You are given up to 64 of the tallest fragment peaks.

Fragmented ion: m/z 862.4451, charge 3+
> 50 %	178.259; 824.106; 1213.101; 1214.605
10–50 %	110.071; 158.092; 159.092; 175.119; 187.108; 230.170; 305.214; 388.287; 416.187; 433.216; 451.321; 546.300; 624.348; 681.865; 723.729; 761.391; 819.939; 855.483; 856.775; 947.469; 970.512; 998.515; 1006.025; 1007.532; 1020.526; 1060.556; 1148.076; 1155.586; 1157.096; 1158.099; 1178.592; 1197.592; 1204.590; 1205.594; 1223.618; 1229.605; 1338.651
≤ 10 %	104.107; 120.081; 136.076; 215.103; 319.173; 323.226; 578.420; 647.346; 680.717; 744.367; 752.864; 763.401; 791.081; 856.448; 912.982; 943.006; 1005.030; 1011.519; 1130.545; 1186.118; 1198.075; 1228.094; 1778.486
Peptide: DVSDEK[TMTpro]LRDYIWNTLNSGR - firm, 99%
Monoisotopic mass: 2584.3206 Da
Precursor error: -2.8 ppm
Protein match: Citrate synthase, mitochondrial (Cs, Q9CZU6)
Position in protein: 322-340
Species: Mus musculus
Order taken from the database: S3-R8, S17-G18
Matched peaks: immonium Y = 136.08, y1-17 = 158.09, immonium W = 159.09, y1 = 175.12, a2 = 187.11, b2 = 215.10, tag ion = 305.21, y3 = 319.17, y4-17 = 416.19, y4 = 433.22, y5 = 546.30, b8(2+) = 624.35, y6 = 647.35, b9(2+) = 681.87, y7-17 = 744.37, y7 = 761.39, b10(2+) = 763.40, y17(3+) = 791.08, b11(2+) = 819.94, y18(3+) = 824.11, precursor-18(3+) = 856.45, precursor-17(3+) = 856.78, b12(2+) = 912.98, y8 = 947.47, b14-18(2+) = 1011.52, b14(2+) = 1020.53, y9 = 1060.56, y17(2+) = 1186.12, b18-17(2+) = 1197.59, y10-18 = 1205.59, y10 = 1223.62, y11 = 1338.65

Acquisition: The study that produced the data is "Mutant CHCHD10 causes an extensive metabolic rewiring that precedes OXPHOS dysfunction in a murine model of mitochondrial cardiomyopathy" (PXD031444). The sample analysed here came from Mus musculus. Recorded for this sample: material: heart. Enzyme used for proteolysis: trypsin. The mass spectrometer used was Orbitrap Fusion Lumos, with HCD as the fragmentation method.